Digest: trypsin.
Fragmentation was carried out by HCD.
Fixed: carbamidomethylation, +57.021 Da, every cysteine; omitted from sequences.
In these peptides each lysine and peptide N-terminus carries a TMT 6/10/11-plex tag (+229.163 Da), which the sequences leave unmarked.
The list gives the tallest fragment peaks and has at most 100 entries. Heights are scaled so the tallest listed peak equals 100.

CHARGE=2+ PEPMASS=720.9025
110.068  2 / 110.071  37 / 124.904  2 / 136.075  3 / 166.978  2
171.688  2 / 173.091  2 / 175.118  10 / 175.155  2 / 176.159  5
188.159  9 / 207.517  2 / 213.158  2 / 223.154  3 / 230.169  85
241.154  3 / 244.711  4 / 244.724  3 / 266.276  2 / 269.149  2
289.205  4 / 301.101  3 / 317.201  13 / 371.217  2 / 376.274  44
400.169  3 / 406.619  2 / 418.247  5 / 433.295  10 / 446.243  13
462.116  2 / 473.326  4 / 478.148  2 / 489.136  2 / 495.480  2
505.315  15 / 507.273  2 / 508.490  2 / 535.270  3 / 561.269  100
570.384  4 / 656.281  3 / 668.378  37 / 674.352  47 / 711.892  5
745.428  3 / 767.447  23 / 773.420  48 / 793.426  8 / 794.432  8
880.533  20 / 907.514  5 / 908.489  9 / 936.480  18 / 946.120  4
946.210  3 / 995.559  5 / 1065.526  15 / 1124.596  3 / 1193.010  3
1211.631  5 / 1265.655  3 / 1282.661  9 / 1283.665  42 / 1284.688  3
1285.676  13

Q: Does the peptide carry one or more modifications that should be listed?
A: No, none to report.

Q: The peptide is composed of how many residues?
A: 8 residues long.

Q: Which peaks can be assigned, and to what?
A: 561.269 b3 | 230.169 cleaved tag | 773.420 b5 | 674.352 b4 | 376.274 y1 | 668.378 y3 | 767.447 y4 | 880.533 y5 | 936.480 b6 | 505.315 y2 | 1065.526 b7 | 317.201 b1 | 446.243 b2 | 908.489 a6 | 995.559 y6 | 711.892 precursor-H2O^2 | 418.247 a2 | 289.205 a1 | 136.075 immonium Y | 745.428 a5 | 1124.596 y7 | 213.158 internal IV

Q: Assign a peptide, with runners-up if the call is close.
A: SEDIVYEK
Certainty: near certain, 99%